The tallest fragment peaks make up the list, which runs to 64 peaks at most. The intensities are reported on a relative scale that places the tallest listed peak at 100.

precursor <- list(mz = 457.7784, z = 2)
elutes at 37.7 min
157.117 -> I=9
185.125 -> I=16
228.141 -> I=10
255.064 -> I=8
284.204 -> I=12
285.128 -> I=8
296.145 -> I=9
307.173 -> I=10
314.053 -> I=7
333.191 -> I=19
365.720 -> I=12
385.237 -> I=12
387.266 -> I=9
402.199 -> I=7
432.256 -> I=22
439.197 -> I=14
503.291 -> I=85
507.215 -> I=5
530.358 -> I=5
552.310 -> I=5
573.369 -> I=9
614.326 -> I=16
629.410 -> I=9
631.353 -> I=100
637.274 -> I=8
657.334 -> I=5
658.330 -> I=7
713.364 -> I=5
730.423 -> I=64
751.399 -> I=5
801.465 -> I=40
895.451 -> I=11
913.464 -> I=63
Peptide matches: {"LAVQAVSAR": "99%"}
Explained intensity: 61%
Protein's organism: Arabidopsis thaliana
Annotation:
157.117 -> I=9 [unassigned]
185.125 -> I=16 [b2]
228.141 -> I=10 [unassigned]
255.064 -> I=8 [unassigned]
284.204 -> I=12 [unassigned]
285.128 -> I=8 [unassigned]
296.145 -> I=9 [unassigned]
307.173 -> I=10 [y6-H2O++]
314.053 -> I=7 [unassigned]
333.191 -> I=19 [y3]
365.720 -> I=12 [y7++]
385.237 -> I=12 [unassigned]
387.266 -> I=9 [unassigned]
402.199 -> I=7 [unassigned]
432.256 -> I=22 [y4]
439.197 -> I=14 [unassigned]
503.291 -> I=85 [y5]
507.215 -> I=5 [unassigned]
530.358 -> I=5 [unassigned]
552.310 -> I=5 [unassigned]
573.369 -> I=9 [unassigned]
614.326 -> I=16 [y6-NH3]
629.410 -> I=9 [unassigned]
631.353 -> I=100 [y6]
637.274 -> I=8 [unassigned]
657.334 -> I=5 [unassigned]
658.330 -> I=7 [unassigned]
713.364 -> I=5 [unassigned]
730.423 -> I=64 [y7]
751.399 -> I=5 [unassigned]
801.465 -> I=40 [y8]
895.451 -> I=11 [unassigned]
913.464 -> I=63 [unassigned]

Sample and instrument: Sample source (organism): Arabidopsis thaliana. The digest was prepared with trypsin. MS instrument: TripleTOF 5600.